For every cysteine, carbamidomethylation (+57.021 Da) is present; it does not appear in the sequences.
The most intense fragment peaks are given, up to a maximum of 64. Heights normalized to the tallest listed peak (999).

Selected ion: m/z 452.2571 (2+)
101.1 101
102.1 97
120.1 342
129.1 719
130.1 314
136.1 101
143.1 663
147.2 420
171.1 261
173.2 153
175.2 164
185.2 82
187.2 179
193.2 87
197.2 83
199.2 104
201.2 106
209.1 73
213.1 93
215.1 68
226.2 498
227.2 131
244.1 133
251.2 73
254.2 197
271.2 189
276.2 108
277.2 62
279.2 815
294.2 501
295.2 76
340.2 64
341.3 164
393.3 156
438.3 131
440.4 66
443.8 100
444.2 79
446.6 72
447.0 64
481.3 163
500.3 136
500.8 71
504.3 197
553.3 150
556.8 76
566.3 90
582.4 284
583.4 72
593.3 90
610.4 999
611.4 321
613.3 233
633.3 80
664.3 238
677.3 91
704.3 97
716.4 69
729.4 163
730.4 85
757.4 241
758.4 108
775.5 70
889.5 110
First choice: NRPIEFK, 99%
Theoretical neutral mass: 902.4974 Da
Precursor mass error: +2.5 ppm
Measured neutral mass: 902.500 Da
Fragment annotation: 147.2 -> y1+, 294.2 -> y2+, 633.3 -> y5+, 271.2 -> b2+, 481.3 -> b4+, 610.4 -> b5+, 757.4 -> b6+, 129.1 -> y1-H2O+, 276.2 -> y2-H2O+, 254.2 -> b2-NH3+, 593.3 -> b5-NH3+, 340.2 -> a3+, 582.4 -> a5+, 729.4 -> a6+, 120.1 -> Imm-F, 611.4 -> b5+ 13C, 758.4 -> b6+ 13C

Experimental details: The biological material was derived from Nitrosopumilus maritimus SCM1. Sample conditions: strain: SCM1; material: whole cells; medium: trace metal clean medium with 1 mM ammonia. The digesting enzyme was trypsin. Note that the instrument was Orbitrap Fusion. Fragment m/z values are accurate only to about 0.5.